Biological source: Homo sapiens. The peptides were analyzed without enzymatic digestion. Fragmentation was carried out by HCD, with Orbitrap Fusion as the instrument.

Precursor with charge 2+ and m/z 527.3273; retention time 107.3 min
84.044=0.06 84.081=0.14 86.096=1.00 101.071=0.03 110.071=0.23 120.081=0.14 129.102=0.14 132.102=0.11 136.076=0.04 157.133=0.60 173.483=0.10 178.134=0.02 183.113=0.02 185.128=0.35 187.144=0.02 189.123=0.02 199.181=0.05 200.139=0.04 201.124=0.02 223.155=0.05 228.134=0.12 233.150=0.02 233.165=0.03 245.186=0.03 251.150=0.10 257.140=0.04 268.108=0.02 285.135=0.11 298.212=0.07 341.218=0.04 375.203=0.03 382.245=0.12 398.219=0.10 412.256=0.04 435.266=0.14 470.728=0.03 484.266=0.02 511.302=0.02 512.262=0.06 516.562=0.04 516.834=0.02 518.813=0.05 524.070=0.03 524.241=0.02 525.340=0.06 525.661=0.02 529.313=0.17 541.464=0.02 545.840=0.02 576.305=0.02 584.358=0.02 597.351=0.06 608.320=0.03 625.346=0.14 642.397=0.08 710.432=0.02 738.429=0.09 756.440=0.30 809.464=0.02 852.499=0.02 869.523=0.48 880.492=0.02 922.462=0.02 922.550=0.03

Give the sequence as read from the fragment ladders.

Neutral precursor mass: 1052.640 Da, from m/z 527.3273 at charge 2+.

y ladder (C-terminus first), start = water + proton (19.018):
y1 132.102: +113.084 = L/I
y2 245.186: +113.084 = L/I
y3 382.245: +137.059 = H
y4 529.313: +147.068 = F
y5 642.397: +113.084 = L/I
y6 756.440: +114.043 = N
y7 869.523: +113.083 = L/I
Remainder from the last y ion to MH+: 184.12 = a gap (could be A + L/I, in either order)

Start at 1.007 (a proton) and follow the b series from the N-terminus:
b2 185.128: +184.121 = a gap (could be A + L/I, in either order)
b3 298.212: +113.084 = L/I
b4 412.256: +114.044 = N
b5 525.340: +113.084 = L/I
b7 809.464: +284.124 = a gap (could be F + H, in either order)
b8 922.550: +113.086 = L/I
The last b ion falls 113.09 short of MH+ minus water, which corresponds to L/I

Putting the steps together: <gap 184.121>LNLFHLL. This is not a full sequence. Each L may be isoleucine.

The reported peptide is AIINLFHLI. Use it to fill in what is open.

AI accounts for the 184.121 gap (calc. 184.121).
The whole peptide comes to 1052.638 Da, against 1052.640 measured.

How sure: confident
Ion assignments: y1 at 132.102 | y2 at 245.186 | y3 at 382.245 | y4 at 529.313 | y5 at 642.397 | y6 at 756.440 | y7 at 869.523 | y7(2+) at 435.266 | b2 at 185.128 | b3 at 298.212 | b4 at 412.256 | b5 at 525.340 | b7 at 809.464 | b8 at 922.550 | y4-H2O at 511.302 | y7-NH3 at 852.499 | a2 at 157.133 | p-NH3(2+) at 518.813 | int. IN-CO at 200.139 | int. HL-CO at 223.155 | int. IN at 228.134 | int. HL at 251.150 | int. FH-CO at 257.140 | int. FH at 285.135 | int. IIN at 341.218 | int. NLF at 375.203 | int. LFH at 398.219 | int. NLFH at 512.262 | imm. L/I at 86.096 | imm. H at 110.071 | imm. F at 120.081